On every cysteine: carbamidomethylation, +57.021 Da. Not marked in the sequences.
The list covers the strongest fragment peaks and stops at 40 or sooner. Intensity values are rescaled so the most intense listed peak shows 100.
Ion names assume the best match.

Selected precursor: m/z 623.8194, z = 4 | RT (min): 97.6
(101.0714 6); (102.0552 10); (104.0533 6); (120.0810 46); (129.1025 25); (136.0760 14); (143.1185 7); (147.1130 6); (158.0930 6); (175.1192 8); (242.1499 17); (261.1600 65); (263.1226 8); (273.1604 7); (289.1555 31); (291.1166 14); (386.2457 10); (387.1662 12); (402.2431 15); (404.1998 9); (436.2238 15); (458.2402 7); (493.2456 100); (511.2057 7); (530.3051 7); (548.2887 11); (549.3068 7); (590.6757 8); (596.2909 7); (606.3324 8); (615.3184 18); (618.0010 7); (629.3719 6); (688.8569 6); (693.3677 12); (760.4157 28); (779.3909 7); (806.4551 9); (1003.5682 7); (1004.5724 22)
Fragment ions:
175.12,y1 +R
530.31,y5
693.37,y6 +Y
806.46,y7 +I
158.09,a2
104.05,immonium M
120.08,immonium F
136.08,immonium Y
Sequence: NAMFVPHYNLNANSIIYALNGR (60%)

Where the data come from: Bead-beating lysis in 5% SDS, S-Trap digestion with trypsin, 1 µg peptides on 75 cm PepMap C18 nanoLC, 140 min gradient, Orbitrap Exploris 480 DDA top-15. Experimental condition: material: tempeh; extract: SDS lysate, S-Trap tryptic peptides. Peptides were generated by digestion with trypsin. How were the spectra acquired? On Orbitrap Exploris 480, using HCD.